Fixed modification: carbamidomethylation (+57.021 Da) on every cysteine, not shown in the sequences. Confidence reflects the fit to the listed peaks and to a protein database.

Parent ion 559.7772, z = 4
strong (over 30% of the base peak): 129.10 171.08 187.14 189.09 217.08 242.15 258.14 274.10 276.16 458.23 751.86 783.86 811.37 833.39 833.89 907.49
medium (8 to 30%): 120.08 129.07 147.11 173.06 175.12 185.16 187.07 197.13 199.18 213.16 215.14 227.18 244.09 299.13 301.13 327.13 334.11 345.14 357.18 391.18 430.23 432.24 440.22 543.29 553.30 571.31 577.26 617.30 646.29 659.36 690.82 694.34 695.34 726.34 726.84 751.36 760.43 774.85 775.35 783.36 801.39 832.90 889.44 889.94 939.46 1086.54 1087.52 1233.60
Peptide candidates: {"TDGALLVN(+0.98)AM(+15.99)FFKPHWDEK": 0.55, "TDGALLVNAM(+15.99)FFKPHWDEK isolated at M+1": 0.40}
Protein match: Serpin H1 (Serpinh1, P19324); Position in protein: 194-212; Taxon: Mus musculus
Interpreted peaks (top candidate):
y12^2	783.86
y6	811.37
y13^2 13C	833.89
b2	217.08
y13^2	833.39
y2	276.16
internal GAL	242.15
a2	189.09
y12-CH4SO^2	751.86
b3	274.10
y1-H2O	129.10
b5	458.23
y2-H2O	258.14
b4	345.14
y11^2	726.34
y10^2	690.82
internal LL-CO	199.18
internal DGA	244.09
y13-CH4SO^2	801.39
y14^2	889.94
internal LV-CO	185.16
b6-H2O	553.30
F immonium	120.08
b6	571.31
internal GA	129.07
b5-H2O	440.22
internal LL	227.18
y4	577.26
y7	939.46
y8	1086.54
y1	147.11
b4-H2O	327.13
y11-CH4SO^2	694.34
internal DGAL	357.18
y9^2	617.30
internal N(+0.98)AM(+15.99)	334.11
y12-NH3^2	775.35
y9	1233.60
a5	430.23
internal DG	173.06
y12-H2O^2	774.85
y3	391.18
internal N(+0.98)A	187.07
internal LV	213.16

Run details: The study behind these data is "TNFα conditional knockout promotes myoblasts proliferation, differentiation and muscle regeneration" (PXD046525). The sample was prepared from Mus musculus. The sample: material: primary myoblasts; genotype: floxed control (Tnf flox); time: 2 days differentiation; extract: nuclear protein fraction. The enzyme used for digestion was trypsin. The instrument was Orbitrap Exploris 480, and the fragmentation method was HCD.